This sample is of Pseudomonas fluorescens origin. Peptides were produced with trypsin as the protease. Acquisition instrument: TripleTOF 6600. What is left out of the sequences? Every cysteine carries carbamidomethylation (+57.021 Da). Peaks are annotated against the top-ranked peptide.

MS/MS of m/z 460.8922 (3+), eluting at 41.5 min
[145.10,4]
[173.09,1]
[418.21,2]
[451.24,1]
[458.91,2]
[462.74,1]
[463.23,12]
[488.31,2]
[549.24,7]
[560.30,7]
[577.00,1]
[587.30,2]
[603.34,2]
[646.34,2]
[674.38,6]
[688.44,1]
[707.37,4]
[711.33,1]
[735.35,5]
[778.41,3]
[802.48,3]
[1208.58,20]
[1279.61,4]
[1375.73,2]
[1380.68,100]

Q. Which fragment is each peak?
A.
a(2)	145.10
b(2)	173.09
y(4)	488.31
y(5)	603.34
y(6)	674.38
y(7)	802.48
y(10)	1208.58
y(11)	1279.61

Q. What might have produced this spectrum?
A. {"TACDMKADTVIR": "very high, 99%"}
Probable co-eluting peptide: AAAFGAVDAK/2 at m/z 460.74, with b(5) 418.21, y(6) 560.30, y(7) 707.37, y(8) 778.41